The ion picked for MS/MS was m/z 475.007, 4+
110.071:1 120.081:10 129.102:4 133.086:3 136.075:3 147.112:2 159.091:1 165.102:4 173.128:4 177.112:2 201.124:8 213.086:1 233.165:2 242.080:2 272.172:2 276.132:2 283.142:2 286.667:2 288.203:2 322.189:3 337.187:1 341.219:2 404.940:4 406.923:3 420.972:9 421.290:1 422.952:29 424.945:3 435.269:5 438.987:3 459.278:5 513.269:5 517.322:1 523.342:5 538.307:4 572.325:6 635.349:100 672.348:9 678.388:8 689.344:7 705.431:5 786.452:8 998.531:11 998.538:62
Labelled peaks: 322.189 (y2 +FR) | 435.269 (y3 +I) | 572.325 (y4 +H) | 286.667 (y4++) | 337.187 (y5++ +T) | 786.452 (y6 +I) | 998.538 (y8 +PD) | 276.132 (b2 +FQ) | 110.071 (immonium H) | 120.081 (immonium F)
Leading candidate: FQPANNVKPDITHIFR [90%]
Mods: none | Monoisotopic mass: 1896.0006 Da | Share of listed intensity explained: 28% | Source protein: Ribophorin II (CHLRE_08g368450v5, A0A2K3DH22) | Location: 180-195 | Protein's organism: Chlamydomonas reinhardtii | Stretches of unproven order: F1-Q2, P3-K8, P9-D10, F15-R16

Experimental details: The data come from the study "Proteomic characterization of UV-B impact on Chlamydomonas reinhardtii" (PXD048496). The sample was prepared from Chlamydomonas reinhardtii. Conditions of this sample: material: cells, membrane-enriched pellet; treatment: UV-B; time: 16 h; medium: High Salt Medium. The protease used was trypsin. For these measurements the instrument was Q Exactive HF.